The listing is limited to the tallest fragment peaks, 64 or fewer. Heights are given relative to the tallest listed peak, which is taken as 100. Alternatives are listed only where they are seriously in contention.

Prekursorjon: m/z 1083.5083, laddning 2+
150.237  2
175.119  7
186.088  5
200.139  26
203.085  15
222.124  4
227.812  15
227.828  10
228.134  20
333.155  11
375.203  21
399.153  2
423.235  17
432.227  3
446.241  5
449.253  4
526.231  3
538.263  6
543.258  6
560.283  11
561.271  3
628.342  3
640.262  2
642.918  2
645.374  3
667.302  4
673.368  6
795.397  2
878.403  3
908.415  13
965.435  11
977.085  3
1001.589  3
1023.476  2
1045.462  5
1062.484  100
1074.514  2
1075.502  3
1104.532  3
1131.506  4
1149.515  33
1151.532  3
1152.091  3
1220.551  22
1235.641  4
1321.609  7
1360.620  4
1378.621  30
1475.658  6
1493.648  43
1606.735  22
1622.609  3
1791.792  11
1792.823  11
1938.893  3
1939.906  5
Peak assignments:
ion	m/z
y_1	175.119
int(GQ)	186.088
a_2	200.139
b_2	228.134
int(FGQ)	333.155
b_3	375.203
y_3	423.235
b_4	432.227
int(LFGQ)	446.241
y_4	538.263
b_5-NH3	543.258
b_5	560.283
a_6	645.374
y_5	667.302
b_6	673.368
y_8	908.415
y_9	965.435
y_10-NH3	1045.462
y_10	1062.484
precursor-H2O(2+)	1074.514
b_11	1104.532
y_11-H2O	1131.506
y_11	1149.515
y_12	1220.551
y_13	1321.609
y_14-H2O	1360.620
y_14	1378.621
y_15	1493.648
y_16	1606.735
y_19	1938.893
y_19 13C	1939.906
Candidate sequences:
- NLFGQIDGTASPGPGSEDFTR	confident
Mods: none | Formula: C93H140N26O34 | Precursor error: -0.2 ppm | Cleavages seen: 16 of 20 | Precursor neutral mass: 2165.002 Da | Order not shown by the fragments: N1-L2, P14-S16, F19-T20

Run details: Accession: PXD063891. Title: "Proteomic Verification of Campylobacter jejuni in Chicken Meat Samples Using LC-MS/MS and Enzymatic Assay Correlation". Sample details: material: bacterial colonies isolated from retail chicken meat; medium: selective agar, microaerobic, 37 °C; extract: whole-cell lysate, in-gel trypsin digest. Cleaved with trypsin. Instrument: Orbitrap Exploris 240.